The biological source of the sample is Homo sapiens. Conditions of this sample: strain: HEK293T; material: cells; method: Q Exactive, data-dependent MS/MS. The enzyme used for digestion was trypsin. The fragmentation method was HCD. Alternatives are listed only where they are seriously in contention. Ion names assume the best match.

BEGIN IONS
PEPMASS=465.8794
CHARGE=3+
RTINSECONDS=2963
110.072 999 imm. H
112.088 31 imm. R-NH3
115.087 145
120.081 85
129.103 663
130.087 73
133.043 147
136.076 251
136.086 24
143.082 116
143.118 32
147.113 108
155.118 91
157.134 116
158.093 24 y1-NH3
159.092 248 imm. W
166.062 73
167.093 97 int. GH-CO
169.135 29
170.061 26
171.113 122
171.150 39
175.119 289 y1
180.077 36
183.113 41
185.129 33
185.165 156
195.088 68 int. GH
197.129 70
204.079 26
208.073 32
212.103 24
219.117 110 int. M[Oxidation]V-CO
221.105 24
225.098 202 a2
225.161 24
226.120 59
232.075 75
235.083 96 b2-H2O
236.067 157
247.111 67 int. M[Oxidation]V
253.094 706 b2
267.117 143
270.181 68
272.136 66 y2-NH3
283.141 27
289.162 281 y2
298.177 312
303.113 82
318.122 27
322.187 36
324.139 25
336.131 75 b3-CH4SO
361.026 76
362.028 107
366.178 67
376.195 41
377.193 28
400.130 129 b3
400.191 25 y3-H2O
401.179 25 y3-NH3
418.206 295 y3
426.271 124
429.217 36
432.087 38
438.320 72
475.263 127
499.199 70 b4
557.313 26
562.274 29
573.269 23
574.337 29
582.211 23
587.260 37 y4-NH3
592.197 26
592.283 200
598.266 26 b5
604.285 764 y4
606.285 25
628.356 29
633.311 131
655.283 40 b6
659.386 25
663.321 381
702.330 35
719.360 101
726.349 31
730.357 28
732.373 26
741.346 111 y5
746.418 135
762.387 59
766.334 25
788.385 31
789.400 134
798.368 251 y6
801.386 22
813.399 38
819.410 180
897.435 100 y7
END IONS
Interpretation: DHM[Oxidation]VVGHWENR
Confidence in the match: 99%
PTMs: oxidation on M3; Chemical formula: C59H86N20O18S; Theoretical neutral mass: 1394.6150 Da; Precursor mass error: +1.0 ppm; Matched intensity: 46%; Bond coverage: 9 of 10; From protein: Unhealthy ribosome biogenesis protein 2 homolog (URB2, Q14146); Neutral mass: 1394.616 Da; Order not shown by the fragments: D1-H2